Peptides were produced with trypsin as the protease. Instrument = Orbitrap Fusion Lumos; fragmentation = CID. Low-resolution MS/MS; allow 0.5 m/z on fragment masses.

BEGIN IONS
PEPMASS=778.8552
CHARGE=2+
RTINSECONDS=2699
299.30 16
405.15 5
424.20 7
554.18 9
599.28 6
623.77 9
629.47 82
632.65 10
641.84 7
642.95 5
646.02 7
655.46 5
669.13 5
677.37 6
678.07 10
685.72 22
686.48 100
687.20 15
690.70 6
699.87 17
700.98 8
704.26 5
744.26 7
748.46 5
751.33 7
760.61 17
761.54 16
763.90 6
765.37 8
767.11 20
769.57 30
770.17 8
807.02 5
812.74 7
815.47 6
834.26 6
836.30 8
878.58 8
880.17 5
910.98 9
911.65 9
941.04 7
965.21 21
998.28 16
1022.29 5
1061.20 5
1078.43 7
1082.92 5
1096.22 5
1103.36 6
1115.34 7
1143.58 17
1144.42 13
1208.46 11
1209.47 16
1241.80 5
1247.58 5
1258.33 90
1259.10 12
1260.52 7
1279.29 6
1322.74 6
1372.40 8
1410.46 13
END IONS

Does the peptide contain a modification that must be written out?
No.

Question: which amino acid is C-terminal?
K, that is, lysine.

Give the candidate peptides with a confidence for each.
ALNPYSQNDEFMK, 99%

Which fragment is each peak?
  299.30 b3
  554.18 y4
  629.47 y10++
  646.02 b6
  669.13 y5
  686.48 y11++
  769.57 p-H2O++
  998.28 y8
  1115.34 b10-NH3
  1258.33 y10
  1279.29 b11
  1372.40 y11
  1410.46 b12

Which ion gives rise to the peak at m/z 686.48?
What appears at m/z 686.48 is y11++, namely the last 11 residues (NPYSQNDEFMK), charge 2+.

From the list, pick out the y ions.
y4, y5, y8, y10 and y11.

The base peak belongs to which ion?
The peak at m/z 686.48 is assigned to y11++, which represents the last 11 residues (NPYSQNDEFMK), charge 2+.

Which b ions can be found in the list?
b3, b6, b11 and b12.